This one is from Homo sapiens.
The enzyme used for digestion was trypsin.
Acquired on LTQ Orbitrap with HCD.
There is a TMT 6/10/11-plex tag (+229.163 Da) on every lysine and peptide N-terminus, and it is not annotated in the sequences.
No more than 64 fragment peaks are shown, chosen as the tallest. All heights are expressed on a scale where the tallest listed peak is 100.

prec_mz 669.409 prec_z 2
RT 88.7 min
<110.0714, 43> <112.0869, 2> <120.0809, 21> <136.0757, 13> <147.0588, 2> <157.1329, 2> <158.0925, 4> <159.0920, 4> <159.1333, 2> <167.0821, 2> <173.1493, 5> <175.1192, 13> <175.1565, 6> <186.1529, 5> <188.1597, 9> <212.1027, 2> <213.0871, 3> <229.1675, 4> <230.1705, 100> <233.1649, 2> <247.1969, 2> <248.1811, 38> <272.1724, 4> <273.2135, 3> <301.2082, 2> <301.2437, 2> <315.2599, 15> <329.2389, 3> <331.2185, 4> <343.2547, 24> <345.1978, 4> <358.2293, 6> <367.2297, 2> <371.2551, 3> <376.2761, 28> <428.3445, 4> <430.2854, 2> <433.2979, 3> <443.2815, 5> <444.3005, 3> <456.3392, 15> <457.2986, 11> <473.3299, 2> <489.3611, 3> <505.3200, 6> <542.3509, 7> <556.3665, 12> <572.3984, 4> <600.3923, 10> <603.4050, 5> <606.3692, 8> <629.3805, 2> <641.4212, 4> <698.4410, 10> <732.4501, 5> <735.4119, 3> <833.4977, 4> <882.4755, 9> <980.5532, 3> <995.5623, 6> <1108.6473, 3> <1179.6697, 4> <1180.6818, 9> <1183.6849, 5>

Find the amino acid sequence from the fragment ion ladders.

At charge 2+, a precursor m/z of 669.409 gives a neutral mass of 1336.803 Da.

From a start of water plus a proton (19.018), the y ions read from the C-terminal end:
y1 376.2761: +357.2583 = K(+229.16)
y2 505.3200: +129.0439 = E
y3 606.3692: +101.0492 = T
y4 735.4119: +129.0427 = E
y5 882.4755: +147.0636 = F
y6 995.5623: +113.0868 = L/I
Difference between MH+ and the last y ion: 342.25 = L/I with the terminal +229.16

Series: b; read from: N-terminus; start: a proton (1.007):
b1 343.2547: +342.2474 = L/I with the terminal +229.16
b2 456.3392: +113.0845 = L/I
b3 603.4050: +147.0658 = F
b4 732.4501: +129.0451 = E
b5 833.4977: +101.0476 = T
From the final b ion to the whole peptide (MH+ minus water): 486.30 = possibly E + K(+229.16) (order not shown)

matched_peptide = LLFETEK; calculated_mass = 1336.801 Da. Note that the steps do not separate L from I.

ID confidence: secure, 99%
Explained peaks: [(120.0809, "imm(F)"), (230.1705, "intact tag"), (315.2599, "a1"), (343.2547, "b1"), (376.2761, "y1"), (428.3445, "a2"), (456.3392, "b2"), (505.3200, "y2"), (603.4050, "b3"), (606.3692, "y3"), (732.4501, "b4"), (735.4119, "y4"), (833.4977, "b5"), (882.4755, "y5"), (995.5623, "y6")]